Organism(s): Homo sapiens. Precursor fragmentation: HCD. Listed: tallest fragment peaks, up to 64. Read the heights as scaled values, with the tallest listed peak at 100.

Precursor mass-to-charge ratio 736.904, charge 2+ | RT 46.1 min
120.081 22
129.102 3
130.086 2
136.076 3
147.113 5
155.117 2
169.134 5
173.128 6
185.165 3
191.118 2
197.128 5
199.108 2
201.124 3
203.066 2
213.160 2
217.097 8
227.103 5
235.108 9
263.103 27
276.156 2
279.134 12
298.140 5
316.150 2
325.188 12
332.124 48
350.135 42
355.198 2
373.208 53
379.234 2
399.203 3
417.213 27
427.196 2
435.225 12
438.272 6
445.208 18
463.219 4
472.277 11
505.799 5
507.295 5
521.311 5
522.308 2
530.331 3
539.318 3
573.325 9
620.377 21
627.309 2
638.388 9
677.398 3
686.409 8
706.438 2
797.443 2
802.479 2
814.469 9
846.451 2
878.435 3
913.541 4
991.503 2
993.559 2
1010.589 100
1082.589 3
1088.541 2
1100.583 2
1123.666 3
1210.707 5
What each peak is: y1 at 147.113; y2 at 276.156; y3 at 373.208; y4 at 472.277; y5 at 573.325; y6 at 686.409; y7 at 814.469; y8 at 913.541; y9 at 1010.589; y9^2 at 505.799; y10 at 1123.666; y11 at 1210.707; b2 at 263.103; b3 at 350.135; b4 at 463.219; y1-18 at 129.102; y1-17 at 130.086; y3-18 at 355.198; y7-17 at 797.443; y9-17 at 993.559; b3-18 at 332.124; b4-18 at 445.208; b10-18 at 1082.589; a2 at 235.108; a4 at 435.225; int(PV-28) at 169.134; int(SL-28) at 173.128; int(PV) at 197.128; int(PE-28) at 199.108; int(SL) at 201.124; int(DS) at 203.066; int(PE) at 227.103; int(DSL-18) at 298.140; int(DSL) at 316.150; int(PVQ) at 325.188; int(LPVQ) at 438.272; int(PVQIT) at 539.318; int(PVQITV) at 638.388; imm. F at 120.081
Potential peptides: {"FDSLPVQITVPEK": "99%"}
Modifications: none
Calculated mass: 1471.7922 Da
Explained intensity: 80%
Cleavages seen: 11 of 12
From protein: Disintegrin and metalloproteinase domain-containing protein 2 (ADAM2, Q99965)
Location: 20-32
Taxon: Homo sapiens